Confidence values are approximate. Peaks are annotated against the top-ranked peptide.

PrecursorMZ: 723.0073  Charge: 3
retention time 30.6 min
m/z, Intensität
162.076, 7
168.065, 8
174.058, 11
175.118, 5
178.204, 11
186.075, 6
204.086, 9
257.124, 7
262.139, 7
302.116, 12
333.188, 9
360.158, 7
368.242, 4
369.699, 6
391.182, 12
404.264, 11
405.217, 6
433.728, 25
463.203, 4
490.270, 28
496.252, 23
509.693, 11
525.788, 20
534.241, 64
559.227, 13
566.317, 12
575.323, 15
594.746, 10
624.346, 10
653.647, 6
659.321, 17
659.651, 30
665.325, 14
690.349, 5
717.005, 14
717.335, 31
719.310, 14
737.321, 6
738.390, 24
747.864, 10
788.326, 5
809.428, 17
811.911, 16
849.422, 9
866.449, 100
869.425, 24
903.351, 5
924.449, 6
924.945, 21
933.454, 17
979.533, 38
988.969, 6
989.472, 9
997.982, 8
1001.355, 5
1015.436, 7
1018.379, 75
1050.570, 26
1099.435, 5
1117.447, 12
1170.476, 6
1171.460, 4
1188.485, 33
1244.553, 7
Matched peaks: 174.058: b1 | 175.118: y1 | 257.124: internal QQ | 302.116: b2 | 333.188: y3 | 369.699: y6(2+) | 405.217: y7(2+) | 433.728: y8(2+) | 490.270: y9(2+) | 496.252: y4 | 509.693: b8(2+) | 525.788: y10(2+) | 559.227: b9(2+) | 566.317: y11-18(2+) | 575.323: y11(2+) | 594.746: b10(2+) | 624.346: y5 | 665.325: y18(3+) | 690.349: y13(2+) | 717.005: precursor-18(3+) | 717.335: precursor-17(3+) | 738.390: y6 | 747.864: y14(2+) | 788.326: b6 | 809.428: y7 | 811.911: y15(2+) | 849.422: y8-17 | 866.449: y8 | 869.425: y16(2+) | 903.351: b7 | 924.449: y17-18(2+) | 924.945: y17-17(2+) | 933.454: y17(2+) | 979.533: y9 | 988.969: y18-17(2+) | 989.472: y18-17(2+) isotope | 1001.355: b8-17 | 1018.379: b8 | 1050.570: y10 | 1099.435: b9-18 | 1117.447: b9 | 1170.476: b10-18 | 1171.460: b10-17 | 1188.485: b10
Likeliest peptide: [Acetyl]-MQQDKDDDVALGANKYGTR
Est. probability: 0.99
Formula: C89H143N27O34S
Calculated monoisotopic mass: 2166.0011 Da
Error: -0.5 ppm
Matched intensity: 75%
Bond coverage: 17 of 18
Source protein: Uncharacterized protein (LOC112281367, A9SPX3)
Position in protein: 1-19
Neutral mass: 2166.000 Da
Stretches of unproven order: G17-T18

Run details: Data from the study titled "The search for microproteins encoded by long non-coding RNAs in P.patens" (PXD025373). organism=Physcomitrium patens. The sample: material: gametophore; extract: endogenous peptides. The peptides went into the measurement without being digested by a protease. Peptides were fragmented with HCD and the spectra were recorded on Q Exactive HF.